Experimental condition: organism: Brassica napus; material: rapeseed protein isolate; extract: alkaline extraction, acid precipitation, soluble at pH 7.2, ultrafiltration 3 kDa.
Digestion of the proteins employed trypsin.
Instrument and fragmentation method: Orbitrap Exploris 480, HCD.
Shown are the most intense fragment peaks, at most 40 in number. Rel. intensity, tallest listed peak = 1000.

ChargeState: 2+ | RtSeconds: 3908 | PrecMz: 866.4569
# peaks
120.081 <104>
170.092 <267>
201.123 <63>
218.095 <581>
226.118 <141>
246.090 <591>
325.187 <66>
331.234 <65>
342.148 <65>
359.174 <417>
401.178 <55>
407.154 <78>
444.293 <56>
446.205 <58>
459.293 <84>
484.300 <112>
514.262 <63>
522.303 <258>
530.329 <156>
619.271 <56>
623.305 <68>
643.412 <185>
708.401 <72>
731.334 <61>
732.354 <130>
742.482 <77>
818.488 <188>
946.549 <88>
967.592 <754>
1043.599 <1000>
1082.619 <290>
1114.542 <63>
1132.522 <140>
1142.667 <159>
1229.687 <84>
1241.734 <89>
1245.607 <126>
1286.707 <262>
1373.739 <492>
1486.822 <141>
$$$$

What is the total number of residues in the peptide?
16 amino acid residues.

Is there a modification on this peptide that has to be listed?
No, nothing to report.

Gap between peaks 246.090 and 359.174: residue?
The gap is 113.084, which matches leucine or isoleucine (L/I), residue mass 113.084.

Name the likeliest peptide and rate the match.
1) NMLSGFDPQVLAQALK	near certain, 99%

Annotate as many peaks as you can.
331.234 -> y3 | 459.293 -> y4 | 530.329 -> y5 | 643.412 -> y6 | 742.482 -> y7 | 967.592 -> y9 | 484.300 -> y9^2 | 1082.619 -> y10 | 1229.687 -> y11 | 1286.707 -> y12 | 1373.739 -> y13 | 1486.822 -> y14 | 246.090 -> b2 | 359.174 -> b3 | 446.205 -> b4 | 342.148 -> b3-NH3 | 218.095 -> a2 | 201.123 -> LS internal | 226.118 -> PQ internal | 325.187 -> PQV internal | 407.154 -> SGFD internal | 120.081 -> imm. F

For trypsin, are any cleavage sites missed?
No site was missed.

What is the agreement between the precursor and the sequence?
m/z (calc) = 866.4585; error = -1.9 ppm.

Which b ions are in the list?
b2, b3 and b4.